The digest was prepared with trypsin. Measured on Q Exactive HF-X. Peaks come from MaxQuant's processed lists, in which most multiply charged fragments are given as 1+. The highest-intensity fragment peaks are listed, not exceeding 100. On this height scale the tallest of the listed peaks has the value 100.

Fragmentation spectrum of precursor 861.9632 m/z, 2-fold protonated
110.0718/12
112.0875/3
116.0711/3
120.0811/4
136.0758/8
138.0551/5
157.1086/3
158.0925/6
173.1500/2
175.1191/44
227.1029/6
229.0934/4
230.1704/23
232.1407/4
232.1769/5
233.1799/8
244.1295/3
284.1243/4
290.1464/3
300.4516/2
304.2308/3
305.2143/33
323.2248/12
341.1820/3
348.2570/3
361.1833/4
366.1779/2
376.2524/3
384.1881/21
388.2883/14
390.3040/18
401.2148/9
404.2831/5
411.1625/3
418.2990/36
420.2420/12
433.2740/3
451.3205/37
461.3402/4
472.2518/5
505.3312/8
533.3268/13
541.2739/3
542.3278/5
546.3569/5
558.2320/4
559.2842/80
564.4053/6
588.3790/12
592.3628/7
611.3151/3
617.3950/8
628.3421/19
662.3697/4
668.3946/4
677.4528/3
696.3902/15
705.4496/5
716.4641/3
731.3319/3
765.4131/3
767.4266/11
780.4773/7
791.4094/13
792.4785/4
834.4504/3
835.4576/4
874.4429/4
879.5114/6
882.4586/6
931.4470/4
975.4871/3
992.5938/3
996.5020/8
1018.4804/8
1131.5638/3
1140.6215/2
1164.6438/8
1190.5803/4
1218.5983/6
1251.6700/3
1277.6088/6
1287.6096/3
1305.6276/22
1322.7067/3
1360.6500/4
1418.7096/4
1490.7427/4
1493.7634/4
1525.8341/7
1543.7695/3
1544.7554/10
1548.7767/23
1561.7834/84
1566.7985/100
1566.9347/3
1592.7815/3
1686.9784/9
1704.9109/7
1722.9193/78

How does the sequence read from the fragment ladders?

The uncharged mass of the precursor at m/z 861.9632 (2+) is 1721.912 Da.

y fragments, read from the C-terminus, starting with one water and one proton (19.018):
y1 175.1191: +156.1013 = R
y3 401.2148: +226.0957 = maybe E + P; order not shown
y4 472.2518: +71.0370 = A
y5 559.2842: +87.0324 = S
y7 731.3319: +172.0477 = maybe D + G; order not shown
y9 931.4470: +200.1151 = maybe L/I + S, or T + V; order not shown
y10 1018.4804: +87.0334 = S
y11 1131.5638: +113.0834 = L/I
y12 1218.5983: +87.0345 = S
y13 1305.6276: +87.0293 = S
Final y -> MH+: 417.29 = L/I with the terminal +304.21

b-ion series, N-terminus onward, starting at 1.007 (a proton):
b1 418.2990: +417.2917 = L/I with the terminal +304.21
b2 505.3312: +87.0322 = S
b3 592.3628: +87.0316 = S
b4 705.4496: +113.0868 = L/I
b5 792.4785: +87.0289 = S
b6 879.5114: +87.0329 = S
b7 992.5938: +113.0824 = L/I
b9 1164.6438: +172.0500 = maybe D + G; order not shown
b10 1251.6700: +87.0262 = S
b11 1322.7067: +71.0367 = A
Remainder from the last b ion to MH+ minus water: 382.20 = an unread stretch

From these steps alone: (tmtpro)-LSSLSSL(172.0500 Da)SA(226.0957 Da)R. Mass does not tell L from I, so L stands for either.

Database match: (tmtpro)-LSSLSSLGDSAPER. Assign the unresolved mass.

- GD: calculated 172.048, observed 172.0500
- PE: calculated 226.095, observed 226.0957
Whole peptide: calculated 1721.912 Da, measured 1721.912.

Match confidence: 99%
Peak labels:
* 112.0875 = imm. R-NH3
* 157.1086 = y1-H2O
* 158.0925 = y1-NH3
* 175.1191 = y1
* 305.2143 = whole tag
* 384.1881 = y3-NH3
* 390.3040 = a1
* 401.2148 = y3
* 418.2990 = b1
* 472.2518 = y4
* 505.3312 = b2
* 541.2739 = y5-H2O
* 559.2842 = y5
* 592.3628 = b3
* 677.4528 = a4
* 705.4496 = b4
* 731.3319 = y7
* 792.4785 = b5
* 879.5114 = b6
* 931.4470 = y9
* 992.5938 = b7
* 1018.4804 = y10
* 1131.5638 = y11
* 1164.6438 = b9
* 1218.5983 = y12
* 1251.6700 = b10
* 1287.6096 = y13-H2O
* 1305.6276 = y13
* 1322.7067 = b11
* 1722.9193 = prec